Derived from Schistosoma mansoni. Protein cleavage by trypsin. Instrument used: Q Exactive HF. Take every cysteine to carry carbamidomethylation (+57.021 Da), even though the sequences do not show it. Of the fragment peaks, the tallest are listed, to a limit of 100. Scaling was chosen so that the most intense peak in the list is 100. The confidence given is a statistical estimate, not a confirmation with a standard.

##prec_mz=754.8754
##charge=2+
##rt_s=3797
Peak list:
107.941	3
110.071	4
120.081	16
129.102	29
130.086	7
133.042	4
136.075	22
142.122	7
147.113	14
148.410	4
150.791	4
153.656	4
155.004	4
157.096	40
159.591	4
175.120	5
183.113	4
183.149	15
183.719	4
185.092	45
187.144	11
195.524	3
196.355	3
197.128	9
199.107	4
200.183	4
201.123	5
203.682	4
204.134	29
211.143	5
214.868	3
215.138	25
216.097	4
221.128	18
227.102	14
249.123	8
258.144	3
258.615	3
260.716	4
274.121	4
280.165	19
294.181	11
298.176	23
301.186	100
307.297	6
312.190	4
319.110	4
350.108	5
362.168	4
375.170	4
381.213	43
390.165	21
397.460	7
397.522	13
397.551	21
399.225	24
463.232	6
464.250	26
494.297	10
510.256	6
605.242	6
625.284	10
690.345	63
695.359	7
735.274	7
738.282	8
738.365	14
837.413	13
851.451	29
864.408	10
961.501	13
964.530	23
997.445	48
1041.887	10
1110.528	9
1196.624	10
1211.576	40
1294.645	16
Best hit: SPLTICFPEYPGK (prob. 0.99)
Modified residues: only the fixed ones; Molecular formula: C70H105N15O20S; Intensity explained: 69%; Cleavages seen: 10 of 12; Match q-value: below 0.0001; Measured neutral mass: 1507.736 Da
Peak annotations: 301.186 (y3), 690.345 (y6), 997.445 (y8), 185.092 (b2), 381.213 (b4-H2O), 1211.576 (y10), 157.096 (a2), 204.134 (y2), 129.102 (y1-H2O), 464.250 (y4), 215.138 (internal-LT), 399.225 (b4), 298.176 (b3), 136.075 (imm. Y), 390.165 (internal-PEY), 280.165 (b3-H2O), 120.081 (imm. F), 183.149 (internal-PL-CO), 227.102 (internal-PE), 147.113 (y1), 837.413 (y7), 187.144 (internal-LT-CO), 294.181 (internal-PLT-H2O), 494.297 (b5-H2O), 197.128 (internal-LT-H2O), 1110.528 (y9), 130.086 (y1-NH3), 211.143 (internal-PL), 375.170 (internal-TIC), 199.107 (internal-PE-CO), 133.042 (imm. C(cam)), 274.121 (internal-IC), 312.190 (internal-PLT)